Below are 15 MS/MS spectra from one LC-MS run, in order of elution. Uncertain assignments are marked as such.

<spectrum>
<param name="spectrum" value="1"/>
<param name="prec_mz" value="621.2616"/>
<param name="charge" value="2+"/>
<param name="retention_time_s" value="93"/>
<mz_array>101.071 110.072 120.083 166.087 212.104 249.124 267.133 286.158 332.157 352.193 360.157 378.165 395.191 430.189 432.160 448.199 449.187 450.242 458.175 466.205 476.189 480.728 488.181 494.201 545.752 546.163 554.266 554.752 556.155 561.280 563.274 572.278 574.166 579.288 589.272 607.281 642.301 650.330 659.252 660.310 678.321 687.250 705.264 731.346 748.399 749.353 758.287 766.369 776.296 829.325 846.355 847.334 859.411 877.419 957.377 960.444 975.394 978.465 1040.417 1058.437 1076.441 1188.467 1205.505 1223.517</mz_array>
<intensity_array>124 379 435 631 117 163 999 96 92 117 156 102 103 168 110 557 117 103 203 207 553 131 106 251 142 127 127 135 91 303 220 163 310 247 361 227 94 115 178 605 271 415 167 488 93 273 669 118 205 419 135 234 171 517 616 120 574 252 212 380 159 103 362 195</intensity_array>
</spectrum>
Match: EGS[Phospho]THIAAQTF (60%); EGST[Phospho]HIAAQTF (35%)
Peaks accounted for (top candidate): 166.087 is y1, 267.133 is y2, 395.191 is y3, 705.264 is b6, 776.296 is b7, 847.334 is b8, 975.394 is b9, 1076.441 is b10, 249.124 is y2-H2O, 378.165 is y3-NH3, 494.201 is b5-H3PO4, 574.166 is b5-H2O, 607.281 is b6-H3PO4, 687.250 is b6-H2O, 678.321 is b7-H3PO4, 758.287 is b7-H2O, 749.353 is b8-H3PO4, 829.325 is b8-H2O, 877.419 is b9-H3PO4, 957.377 is b9-H2O, 978.465 is b10-H3PO4, 1058.437 is b10-H2O, 572.278 is p-H3PO4++, 101.071 is imm. Q, 110.072 is imm. H, 120.083 is imm. F

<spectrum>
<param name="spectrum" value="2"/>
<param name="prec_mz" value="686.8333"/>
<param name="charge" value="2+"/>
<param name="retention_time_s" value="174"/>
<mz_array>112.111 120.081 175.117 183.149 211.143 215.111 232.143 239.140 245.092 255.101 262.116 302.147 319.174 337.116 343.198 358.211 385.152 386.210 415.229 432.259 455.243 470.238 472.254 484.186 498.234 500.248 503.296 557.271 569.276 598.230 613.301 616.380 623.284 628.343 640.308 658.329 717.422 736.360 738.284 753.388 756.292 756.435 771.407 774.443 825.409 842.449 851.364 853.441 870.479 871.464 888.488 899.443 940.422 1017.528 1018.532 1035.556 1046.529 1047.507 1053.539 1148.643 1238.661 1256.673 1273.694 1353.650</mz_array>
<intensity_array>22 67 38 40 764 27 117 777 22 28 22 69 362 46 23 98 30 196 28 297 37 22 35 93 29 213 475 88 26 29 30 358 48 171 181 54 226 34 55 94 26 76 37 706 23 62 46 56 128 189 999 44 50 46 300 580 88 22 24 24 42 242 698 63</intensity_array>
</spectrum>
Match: unassigned

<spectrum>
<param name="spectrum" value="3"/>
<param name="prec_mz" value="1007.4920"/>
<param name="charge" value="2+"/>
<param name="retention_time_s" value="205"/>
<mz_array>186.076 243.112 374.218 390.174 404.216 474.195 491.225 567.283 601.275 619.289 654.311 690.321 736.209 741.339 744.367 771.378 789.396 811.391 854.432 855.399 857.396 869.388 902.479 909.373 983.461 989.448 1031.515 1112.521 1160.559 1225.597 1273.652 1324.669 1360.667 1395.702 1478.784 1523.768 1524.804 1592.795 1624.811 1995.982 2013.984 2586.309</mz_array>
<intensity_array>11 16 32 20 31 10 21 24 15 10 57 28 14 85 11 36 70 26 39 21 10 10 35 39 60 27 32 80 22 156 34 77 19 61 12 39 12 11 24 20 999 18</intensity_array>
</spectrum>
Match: GGQFTQAVLEEISSYQEK (99%)
Share of listed intensity explained: 88% | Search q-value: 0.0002
Peaks accounted for: 404.216 is y3, 567.283 is y4, 654.311 is y5, 741.339 is y6, 854.432 is y7, 983.461 is y8, 1112.521 is y9, 1225.597 is y10, 1324.669 is y11, 1395.702 is y12, 1523.768 is y13, 1624.811 is y14, 243.112 is b3, 390.174 is b4, 491.225 is b5, 619.289 is b6, 690.321 is b7, 789.396 is b8, 902.479 is b9, 1031.515 is b10, 1160.559 is b11, 1273.652 is b12, 1360.667 is b13, 474.195 is b5-NH3, 601.275 is b6-H2O, 771.378 is b8-H2O, 2013.984 is p

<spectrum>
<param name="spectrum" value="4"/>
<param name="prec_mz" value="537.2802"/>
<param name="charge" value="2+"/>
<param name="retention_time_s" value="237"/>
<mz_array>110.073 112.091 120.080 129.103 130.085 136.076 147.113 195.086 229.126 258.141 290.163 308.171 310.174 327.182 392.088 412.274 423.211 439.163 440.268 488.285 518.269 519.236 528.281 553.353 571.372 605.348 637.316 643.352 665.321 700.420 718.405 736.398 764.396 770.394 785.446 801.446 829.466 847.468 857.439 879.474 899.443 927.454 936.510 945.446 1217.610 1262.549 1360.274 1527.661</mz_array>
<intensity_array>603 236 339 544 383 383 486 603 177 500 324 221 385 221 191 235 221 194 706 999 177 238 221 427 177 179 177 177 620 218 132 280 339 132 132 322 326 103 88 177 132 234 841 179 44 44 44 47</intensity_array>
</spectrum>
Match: HGLIDEVYK (90%)
Share of listed intensity explained: 48% | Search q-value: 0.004
Peaks accounted for: 147.113 is y1, 310.174 is y2, 879.474 is y7, 936.510 is y8, 195.086 is b2, 308.171 is b3, 665.321 is b6, 764.396 is b7, 927.454 is b8, 129.103 is y1-H2O, 130.085 is y1-NH3, 290.163 is b3-H2O, 518.269 is b5-H2O, 736.398 is a7, 528.281 is p-H2O++, 110.073 is imm. H, 136.076 is imm. Y

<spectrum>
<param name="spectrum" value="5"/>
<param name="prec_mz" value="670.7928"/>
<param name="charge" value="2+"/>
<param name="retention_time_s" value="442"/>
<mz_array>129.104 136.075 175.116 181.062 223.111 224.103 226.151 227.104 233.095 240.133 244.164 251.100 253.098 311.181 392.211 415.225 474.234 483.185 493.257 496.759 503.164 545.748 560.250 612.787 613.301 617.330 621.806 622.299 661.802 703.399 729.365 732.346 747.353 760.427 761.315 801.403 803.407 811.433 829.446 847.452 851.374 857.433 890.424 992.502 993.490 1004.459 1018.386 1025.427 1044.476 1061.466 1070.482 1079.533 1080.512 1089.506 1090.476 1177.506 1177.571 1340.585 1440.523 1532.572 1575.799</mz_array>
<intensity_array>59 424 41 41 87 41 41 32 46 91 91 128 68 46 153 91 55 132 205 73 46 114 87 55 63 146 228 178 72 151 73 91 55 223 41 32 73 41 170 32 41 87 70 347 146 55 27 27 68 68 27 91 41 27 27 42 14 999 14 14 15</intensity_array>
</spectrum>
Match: YSYS[Phospho]GPLTSSAK (99%)
Share of listed intensity explained: 45%
Peaks accounted for: 392.211 is y4, 493.257 is y5, 703.399 is y7, 760.427 is y8, 1090.476 is y10, 545.748 is y10++, 1177.506 is y11, 251.100 is b2, 829.446 is y9-H3PO4, 415.225 is y9-H3PO4++, 992.502 is y10-H3PO4, 496.759 is y10-H3PO4++, 1079.533 is y11-H3PO4, 233.095 is b2-H2O, 483.185 is b4-H3PO4, 851.374 is b8-H3PO4, 1018.386 is b9-H2O, 223.111 is a2, 621.806 is p-H3PO4++, 136.075 is imm. Y

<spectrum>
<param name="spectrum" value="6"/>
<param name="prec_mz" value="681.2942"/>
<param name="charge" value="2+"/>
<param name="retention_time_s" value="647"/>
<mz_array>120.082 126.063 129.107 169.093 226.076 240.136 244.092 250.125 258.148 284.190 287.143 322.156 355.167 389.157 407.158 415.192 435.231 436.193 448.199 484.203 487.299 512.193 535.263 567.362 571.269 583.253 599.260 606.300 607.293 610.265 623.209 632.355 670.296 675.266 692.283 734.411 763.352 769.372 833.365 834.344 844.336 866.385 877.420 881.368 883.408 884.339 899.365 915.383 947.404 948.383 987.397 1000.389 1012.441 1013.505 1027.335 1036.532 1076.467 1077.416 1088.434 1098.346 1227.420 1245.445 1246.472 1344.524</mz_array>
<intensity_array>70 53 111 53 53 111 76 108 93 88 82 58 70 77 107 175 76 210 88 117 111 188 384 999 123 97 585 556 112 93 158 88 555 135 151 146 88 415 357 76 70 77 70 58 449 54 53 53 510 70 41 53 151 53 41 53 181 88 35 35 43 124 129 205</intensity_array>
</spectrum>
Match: N[Deamidated]GLENYAYNM[Oxidation]R (98%)
Share of listed intensity explained: 47%
Peaks accounted for: 322.156 is y2, 436.193 is y3, 599.260 is y4, 670.296 is y5, 833.365 is y6, 947.404 is y7, 1076.467 is y8, 692.283 is b6, 535.263 is y4-CH4SO, 606.300 is y5-CH4SO, 883.408 is y7-CH4SO, 1012.441 is y8-CH4SO, 512.193 is b5-NH3, 675.266 is b6-NH3, 258.148 is a3, 407.158 is internal ENY

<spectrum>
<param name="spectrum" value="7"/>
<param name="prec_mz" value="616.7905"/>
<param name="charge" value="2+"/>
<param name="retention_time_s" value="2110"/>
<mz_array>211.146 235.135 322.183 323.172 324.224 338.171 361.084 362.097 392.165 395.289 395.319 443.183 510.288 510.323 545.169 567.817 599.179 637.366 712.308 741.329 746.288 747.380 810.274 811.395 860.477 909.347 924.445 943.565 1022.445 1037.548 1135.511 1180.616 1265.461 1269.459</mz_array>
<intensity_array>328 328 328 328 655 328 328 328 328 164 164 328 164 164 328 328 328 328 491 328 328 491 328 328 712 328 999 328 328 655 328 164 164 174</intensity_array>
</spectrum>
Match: PLLVSM[Oxidation]SS[Phospho]FR (60%); PLLVSM[Oxidation]S[Phospho]SFR (35%)
Peaks accounted for (top candidate): 322.183 is y2, 810.274 is y6, 909.347 is y7, 1022.445 is y8, 1135.511 is y9, 211.146 is b2, 324.224 is b3, 510.323 is b5, 712.308 is y6-H3PO4, 924.445 is y8-H3PO4, 1037.548 is y9-H3PO4

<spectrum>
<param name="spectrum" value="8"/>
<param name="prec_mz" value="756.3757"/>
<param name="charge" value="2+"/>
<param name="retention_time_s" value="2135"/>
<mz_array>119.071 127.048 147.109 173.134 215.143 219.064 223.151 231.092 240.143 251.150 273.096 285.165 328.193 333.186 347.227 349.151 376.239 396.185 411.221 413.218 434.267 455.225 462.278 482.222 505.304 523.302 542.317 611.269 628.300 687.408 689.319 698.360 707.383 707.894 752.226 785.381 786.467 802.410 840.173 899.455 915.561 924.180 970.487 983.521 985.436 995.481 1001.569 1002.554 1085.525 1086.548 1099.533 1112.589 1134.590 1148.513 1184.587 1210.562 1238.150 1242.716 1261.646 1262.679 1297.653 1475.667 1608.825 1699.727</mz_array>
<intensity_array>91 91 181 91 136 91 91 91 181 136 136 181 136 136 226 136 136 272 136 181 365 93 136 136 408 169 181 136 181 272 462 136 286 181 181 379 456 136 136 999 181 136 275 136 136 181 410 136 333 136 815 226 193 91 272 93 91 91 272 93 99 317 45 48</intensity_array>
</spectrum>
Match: GNLQSQVS[Phospho]IASSLK (98%)
Share of listed intensity explained: 37% | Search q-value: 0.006
Peaks accounted for: 347.227 is y3, 434.267 is y4, 505.304 is y5, 785.381 is y7, 1099.533 is y10, 413.218 is b4, 628.300 is b6, 687.408 is y7-H3PO4, 786.467 is y8-H3PO4, 995.481 is y9-NH3, 1001.569 is y10-H3PO4, 1210.562 is y11-NH3, 1242.716 is y12-H3PO4, 396.185 is b4-NH3, 611.269 is b6-NH3, 1148.513 is b11-NH3, 707.383 is p-H3PO4++

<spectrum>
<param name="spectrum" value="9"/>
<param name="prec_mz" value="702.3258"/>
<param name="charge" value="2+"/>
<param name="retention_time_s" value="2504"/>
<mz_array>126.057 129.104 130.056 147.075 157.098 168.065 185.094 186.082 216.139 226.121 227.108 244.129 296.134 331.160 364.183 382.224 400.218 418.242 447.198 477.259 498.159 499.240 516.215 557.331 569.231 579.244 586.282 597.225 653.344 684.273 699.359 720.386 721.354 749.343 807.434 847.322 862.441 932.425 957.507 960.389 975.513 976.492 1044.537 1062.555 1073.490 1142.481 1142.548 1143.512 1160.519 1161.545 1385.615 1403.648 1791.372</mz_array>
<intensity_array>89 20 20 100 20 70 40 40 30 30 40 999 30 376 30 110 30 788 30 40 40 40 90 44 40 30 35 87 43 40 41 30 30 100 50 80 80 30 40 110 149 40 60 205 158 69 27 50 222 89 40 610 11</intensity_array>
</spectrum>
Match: SKS[Phospho]DVSYLLSPQ (75%); S[Phospho]KSDVSYLLSPQ (20%)
Peaks accounted for (top candidate): 147.075 is y1, 244.129 is y2, 331.160 is y3, 557.331 is y5, 720.386 is y6, 807.434 is y7, 498.159 is b4, 597.225 is b5, 847.322 is b7, 960.389 is b8, 1073.490 is b9, 1160.519 is b10, 586.282 is b6-H3PO4, 749.343 is b7-H3PO4, 862.441 is b8-H3PO4, 975.513 is b9-H3PO4, 1062.555 is b10-H3PO4, 1143.512 is b10-NH3, 569.231 is a5, 653.344 is p-H3PO4++, 1403.648 is p, 157.098 is internal SP-CO, 185.094 is internal SP

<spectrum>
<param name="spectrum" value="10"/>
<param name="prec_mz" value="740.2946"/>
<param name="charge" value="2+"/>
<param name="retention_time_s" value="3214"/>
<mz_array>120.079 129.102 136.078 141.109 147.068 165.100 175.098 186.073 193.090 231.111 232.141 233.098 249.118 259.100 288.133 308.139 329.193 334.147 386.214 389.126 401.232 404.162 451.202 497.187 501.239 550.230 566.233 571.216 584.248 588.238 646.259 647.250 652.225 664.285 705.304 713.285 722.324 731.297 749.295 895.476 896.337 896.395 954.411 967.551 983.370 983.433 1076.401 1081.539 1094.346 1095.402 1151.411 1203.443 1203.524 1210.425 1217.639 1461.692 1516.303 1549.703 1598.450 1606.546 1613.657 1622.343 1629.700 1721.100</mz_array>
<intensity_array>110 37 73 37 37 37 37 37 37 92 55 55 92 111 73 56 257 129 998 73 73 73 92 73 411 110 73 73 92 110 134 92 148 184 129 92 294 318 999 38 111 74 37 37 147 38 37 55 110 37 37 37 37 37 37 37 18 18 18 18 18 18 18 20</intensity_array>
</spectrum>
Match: EFGYSFPC[Trioxidation]DGPGR (90%)
Share of listed intensity explained: 54% | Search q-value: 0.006
Peaks accounted for: 232.141 is y2, 329.193 is y3, 386.214 is y4, 501.239 is y5, 652.225 is y6, 749.295 is y7, 983.370 is y9, 731.297 is b6, 1151.411 is b10, 566.233 is b5-H2O, 713.285 is b6-H2O, 249.118 is a2, 120.079 is imm. F, 136.078 is imm. Y

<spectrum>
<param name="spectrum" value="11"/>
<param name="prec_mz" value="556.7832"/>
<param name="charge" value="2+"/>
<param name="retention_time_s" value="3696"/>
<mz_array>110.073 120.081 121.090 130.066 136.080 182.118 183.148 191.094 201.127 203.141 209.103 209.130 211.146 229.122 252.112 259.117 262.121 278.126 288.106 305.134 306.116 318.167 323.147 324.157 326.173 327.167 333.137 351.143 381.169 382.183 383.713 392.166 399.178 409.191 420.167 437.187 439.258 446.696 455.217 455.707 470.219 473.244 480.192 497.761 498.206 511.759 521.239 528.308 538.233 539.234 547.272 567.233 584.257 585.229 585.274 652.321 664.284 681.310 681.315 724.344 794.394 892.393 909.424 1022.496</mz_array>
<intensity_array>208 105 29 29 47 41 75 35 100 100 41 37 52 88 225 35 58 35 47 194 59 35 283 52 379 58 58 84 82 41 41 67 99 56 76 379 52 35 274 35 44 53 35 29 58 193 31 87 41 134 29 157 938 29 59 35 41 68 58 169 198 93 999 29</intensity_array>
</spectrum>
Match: no reliable match

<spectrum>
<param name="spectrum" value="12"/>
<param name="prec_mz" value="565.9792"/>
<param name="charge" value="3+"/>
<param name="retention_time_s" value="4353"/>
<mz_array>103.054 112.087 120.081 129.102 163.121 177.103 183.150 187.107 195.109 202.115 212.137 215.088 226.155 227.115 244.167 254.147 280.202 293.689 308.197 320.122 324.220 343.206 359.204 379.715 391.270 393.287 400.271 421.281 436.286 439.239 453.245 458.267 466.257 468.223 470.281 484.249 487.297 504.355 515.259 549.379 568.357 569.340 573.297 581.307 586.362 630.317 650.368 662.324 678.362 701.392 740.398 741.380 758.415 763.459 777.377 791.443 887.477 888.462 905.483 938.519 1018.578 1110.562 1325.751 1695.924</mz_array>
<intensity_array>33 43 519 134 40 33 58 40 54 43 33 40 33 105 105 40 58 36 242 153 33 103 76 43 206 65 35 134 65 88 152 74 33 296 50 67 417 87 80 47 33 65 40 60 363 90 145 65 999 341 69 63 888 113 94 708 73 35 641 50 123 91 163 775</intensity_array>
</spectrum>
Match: C[Pyro-carbamidomethyl]VKPPIIFGDVSRPK (70%); something else (30%)
Peaks accounted for: 244.167 is y2, 400.271 is y3, 487.297 is y4, 586.362 is y5, 293.689 is y5++, 701.392 is y6, 758.415 is y7, 379.715 is y7++, 905.483 is y8, 453.245 is y8++, 1018.578 is y9, 1325.751 is y12, 468.223 is b4, 678.362 is b6, 791.443 is b7, 938.519 is b8, 1110.562 is b10, 129.102 is y1-H2O, 226.155 is y2-H2O, 470.281 is y4-NH3, 568.357 is y5-H2O, 569.340 is y5-NH3, 740.398 is y7-H2O, 741.380 is y7-NH3, 887.477 is y8-H2O, 888.462 is y8-NH3, 215.088 is a2, 650.368 is a6, 1695.924 is p, 187.107 is internal VS, 308.197 is internal PPI, 320.122 is internal FGD, 343.206 is internal VSR, 421.281 is internal PPII, 112.087 is imm. R-NH3, 120.081 is imm. F

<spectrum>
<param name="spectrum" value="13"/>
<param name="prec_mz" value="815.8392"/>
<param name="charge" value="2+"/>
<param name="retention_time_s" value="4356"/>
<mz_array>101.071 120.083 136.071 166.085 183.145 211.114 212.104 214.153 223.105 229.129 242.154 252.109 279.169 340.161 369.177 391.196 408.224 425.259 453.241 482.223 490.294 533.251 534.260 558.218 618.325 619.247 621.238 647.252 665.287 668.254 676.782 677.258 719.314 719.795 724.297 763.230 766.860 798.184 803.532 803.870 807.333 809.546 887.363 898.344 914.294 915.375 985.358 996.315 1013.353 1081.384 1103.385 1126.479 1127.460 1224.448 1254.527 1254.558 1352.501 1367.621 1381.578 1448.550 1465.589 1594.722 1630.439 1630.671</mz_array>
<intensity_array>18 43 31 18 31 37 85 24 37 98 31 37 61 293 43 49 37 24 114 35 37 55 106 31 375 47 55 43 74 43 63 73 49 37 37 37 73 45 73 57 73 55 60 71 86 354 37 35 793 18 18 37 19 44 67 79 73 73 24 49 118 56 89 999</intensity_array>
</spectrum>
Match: SYS[Phospho]NMHNVPNQLF (40%); S[Phospho]YSNMHNVPNQLF (30%); something else (30%)
Peaks accounted for (top candidate): 166.085 is y1, 279.169 is y2, 618.325 is y5, 914.294 is b7, 1013.353 is b8, 1224.448 is b10, 1352.501 is b11, 1465.589 is b12, 915.375 is b8-H3PO4, 996.315 is b8-NH3, 1126.479 is b10-H3PO4, 1254.527 is b11-H3PO4, 668.254 is b11-NH3++, 1367.621 is b12-H3PO4, 1448.550 is b12-NH3, 724.297 is b12-H2O++, 223.105 is a2, 985.358 is a8, 766.860 is p-H3PO4++, 807.333 is p-NH3++, 1630.671 is p, 212.104 is internal PN, 252.109 is internal HN, 340.161 is internal PNQ, 453.241 is internal PNQL, 101.071 is imm. Q, 120.083 is imm. F

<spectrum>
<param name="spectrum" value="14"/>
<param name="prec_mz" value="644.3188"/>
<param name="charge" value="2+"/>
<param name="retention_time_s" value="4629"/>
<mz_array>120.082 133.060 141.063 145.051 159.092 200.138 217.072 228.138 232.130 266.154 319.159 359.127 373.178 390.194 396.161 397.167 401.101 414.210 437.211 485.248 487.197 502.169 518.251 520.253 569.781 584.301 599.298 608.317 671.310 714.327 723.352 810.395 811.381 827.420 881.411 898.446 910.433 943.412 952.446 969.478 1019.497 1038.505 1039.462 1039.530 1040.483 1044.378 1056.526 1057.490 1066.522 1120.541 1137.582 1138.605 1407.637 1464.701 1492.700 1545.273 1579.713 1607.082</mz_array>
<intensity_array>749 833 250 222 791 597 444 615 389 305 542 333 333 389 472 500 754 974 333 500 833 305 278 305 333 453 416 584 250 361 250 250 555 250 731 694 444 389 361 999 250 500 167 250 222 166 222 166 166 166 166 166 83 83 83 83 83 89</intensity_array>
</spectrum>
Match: NIWANDLAASVN (99%)
Share of listed intensity explained: 51% | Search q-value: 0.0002
Peaks accounted for: 133.060 is y1, 232.130 is y2, 319.159 is y3, 390.194 is y4, 228.138 is b2, 414.210 is b3, 485.248 is b4, 599.298 is b5, 714.327 is b6, 827.420 is b7, 898.446 is b8, 969.478 is b9, 1056.526 is b10, 373.178 is y4-NH3, 881.411 is b8-NH3, 952.446 is b9-NH3, 1038.505 is b10-H2O, 1137.582 is b11-H2O, 200.138 is a2, 487.197 is internal WAND, 159.092 is imm. W

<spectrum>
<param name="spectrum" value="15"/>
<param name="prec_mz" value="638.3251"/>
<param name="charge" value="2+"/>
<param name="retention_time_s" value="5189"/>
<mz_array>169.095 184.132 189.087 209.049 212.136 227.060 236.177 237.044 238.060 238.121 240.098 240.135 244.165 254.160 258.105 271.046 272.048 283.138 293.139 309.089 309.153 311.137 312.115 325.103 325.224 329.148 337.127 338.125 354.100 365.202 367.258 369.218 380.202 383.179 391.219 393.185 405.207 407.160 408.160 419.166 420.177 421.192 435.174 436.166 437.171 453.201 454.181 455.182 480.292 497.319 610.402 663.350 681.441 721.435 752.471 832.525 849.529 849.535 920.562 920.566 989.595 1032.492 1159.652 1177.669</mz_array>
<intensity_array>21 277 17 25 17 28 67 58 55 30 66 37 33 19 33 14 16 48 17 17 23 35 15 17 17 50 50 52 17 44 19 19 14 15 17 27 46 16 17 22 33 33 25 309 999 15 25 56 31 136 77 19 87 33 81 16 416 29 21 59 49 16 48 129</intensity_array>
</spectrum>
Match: STS[Phospho]APAALPRPK (70%); S[Phospho]TSAPAALPRPK (25%)
Peaks accounted for (top candidate): 244.165 is y2, 497.319 is y4, 610.402 is y5, 681.441 is y6, 752.471 is y7, 849.529 is y8, 920.566 is y9, 189.087 is b2, 1032.492 is b10, 480.292 is y4-NH3, 989.595 is y10-H3PO4, 258.105 is b3-H3PO4, 329.148 is b4-H3PO4, 240.135 is internal APA

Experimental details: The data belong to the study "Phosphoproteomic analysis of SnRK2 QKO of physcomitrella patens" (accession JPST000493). The study looks for phosphoproteins that act downstream of SnRK2 protein kinases in abscisic acid (ABA) signalling in the moss Physcomitrella patens. Phosphoproteomes of a SnRK2 quadruple knockout mutant were measured by label-free LC-MS/MS, presumably alongside wild type. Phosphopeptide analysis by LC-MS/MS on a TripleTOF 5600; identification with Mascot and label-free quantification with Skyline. Sample conditions: organism: Physcomitrella patens. The enzyme used for digestion was trypsin. Measurements were performed with TripleTOF 5600 as the instrument.